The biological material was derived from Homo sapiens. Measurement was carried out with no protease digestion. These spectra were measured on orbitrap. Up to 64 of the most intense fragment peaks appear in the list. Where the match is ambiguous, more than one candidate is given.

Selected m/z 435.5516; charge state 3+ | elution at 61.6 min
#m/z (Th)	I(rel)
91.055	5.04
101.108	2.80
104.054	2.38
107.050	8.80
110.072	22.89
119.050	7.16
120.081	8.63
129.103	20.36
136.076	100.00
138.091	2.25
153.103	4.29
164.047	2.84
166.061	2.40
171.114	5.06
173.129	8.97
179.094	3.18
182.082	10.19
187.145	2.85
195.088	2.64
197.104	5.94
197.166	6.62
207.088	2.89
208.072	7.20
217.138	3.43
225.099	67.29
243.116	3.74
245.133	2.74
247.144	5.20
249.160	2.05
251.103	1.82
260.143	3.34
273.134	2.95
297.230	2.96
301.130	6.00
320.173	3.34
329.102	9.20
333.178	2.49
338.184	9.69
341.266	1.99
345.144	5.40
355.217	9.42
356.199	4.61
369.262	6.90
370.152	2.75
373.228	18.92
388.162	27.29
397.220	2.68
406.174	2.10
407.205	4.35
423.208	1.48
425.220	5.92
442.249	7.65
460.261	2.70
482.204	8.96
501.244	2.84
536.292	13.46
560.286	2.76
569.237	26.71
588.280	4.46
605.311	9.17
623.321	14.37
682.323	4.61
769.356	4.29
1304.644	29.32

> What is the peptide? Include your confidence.
KMIYSISHYY
Match probability: 0.99

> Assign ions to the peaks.
136.076 immonium Y
225.099 int SH
1304.644 prec
388.162 int SHY
569.237 y4
110.072 immonium H
373.228 b3
623.321 b5
536.292 b4
182.082 y1
338.184 int ISH
355.217 b3-H2O
605.311 b5-H2O
482.204 y3
301.130 int HY
197.104 int SH-CO
345.144 y2
356.199 b3-NH3
682.323 y5
769.356 y6
243.116 b2-NH3
217.138 int MI-CO
260.143 b2
320.173 int ISH-H2O
273.134 int HY-CO
207.088 int SH-H2O
501.244 int ISHY
101.108 a1
370.152 int SHY-H2O
245.133 int MI
104.054 immonium M
251.103 int YS

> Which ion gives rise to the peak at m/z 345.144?
m/z 345.144 corresponds to y2, i.e. the last 2 residues (YY), charge 1+.

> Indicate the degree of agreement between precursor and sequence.
Calculated m/z 435.5496 implies an error of +4.5 ppm.